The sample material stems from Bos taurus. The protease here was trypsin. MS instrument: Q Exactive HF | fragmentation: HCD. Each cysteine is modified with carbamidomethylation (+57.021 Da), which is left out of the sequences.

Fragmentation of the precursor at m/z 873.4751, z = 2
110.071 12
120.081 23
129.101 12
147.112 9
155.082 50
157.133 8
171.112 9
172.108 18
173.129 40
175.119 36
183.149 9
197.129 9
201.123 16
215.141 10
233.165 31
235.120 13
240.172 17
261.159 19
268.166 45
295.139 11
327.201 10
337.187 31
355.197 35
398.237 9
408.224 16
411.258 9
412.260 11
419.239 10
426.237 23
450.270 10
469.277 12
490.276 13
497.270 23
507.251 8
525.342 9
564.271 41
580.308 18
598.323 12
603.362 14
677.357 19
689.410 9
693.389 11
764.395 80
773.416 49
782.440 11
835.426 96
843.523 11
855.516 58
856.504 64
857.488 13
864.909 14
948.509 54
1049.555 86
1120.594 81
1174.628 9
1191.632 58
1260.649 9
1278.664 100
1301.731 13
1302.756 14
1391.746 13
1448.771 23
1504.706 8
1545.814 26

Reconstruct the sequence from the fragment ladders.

From precursor m/z 873.4751 and charge 2+, the neutral mass comes to 1744.936 Da.

The y series goes from the C-terminus, and its starting value is water plus a proton (19.018):
y1 175.119: +156.101 = R
y(n) 507.251: +332.132 = an unassigned stretch
y(n) 564.271: +57.020 = G
y(n) 677.357: +113.086 = L/I
y(n) 764.395: +87.038 = S
y(n) 835.426: +71.031 = A
y(n) 948.509: +113.083 = L/I
y(n) 1049.555: +101.046 = T
y(n) 1120.594: +71.039 = A
y(n) 1191.632: +71.038 = A
y(n) 1278.664: +87.032 = S
y(n) 1391.746: +113.082 = L/I
y(n) 1448.771: +57.025 = G
y(n) 1545.814: +97.043 = P
Gap between the last y ion and the whole peptide (MH+): 200.13 = possibly L/I + S, or T + V

In the b series, reading runs from the N-terminus and begins at a proton (1.007):
b2 201.123: +200.116 = possibly L/I + S, or T + V
b4 355.197: +154.074 = possibly G + P

Sequence with mass gaps: <200.116>PGLSAATLASLG<332.132>R. Leu and Ile weigh the same, so both are written L.

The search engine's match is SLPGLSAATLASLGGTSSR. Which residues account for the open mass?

200.116 = SL (calculated 200.116)
332.132 = GTSS (calculated 332.133)
Calculated mass 1744.932 Da; observed 1744.936 Da.

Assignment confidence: confident
Identified fragments: y1 at 175.119; y5 at 507.251; y6 at 564.271; y7 at 677.357; y8 at 764.395; y9 at 835.426; y10 at 948.509; y11 at 1049.555; y12 at 1120.594; y13 at 1191.632; y14 at 1278.664; y15 at 1391.746; y16 at 1448.771; y17 at 1545.814; y17^2 at 773.416; b2 at 201.123; b4 at 355.197; y14-18 at 1260.649; b4-18 at 337.187; b5-18 at 450.270; a2 at 173.129; a4 at 327.201; int(PG) at 155.082; int(GL) at 171.112; int(TL-18) at 197.129; int(TL) at 215.141; int(LPG) at 268.166; int(PGLSA) at 426.237; int(PGLSAA) at 497.270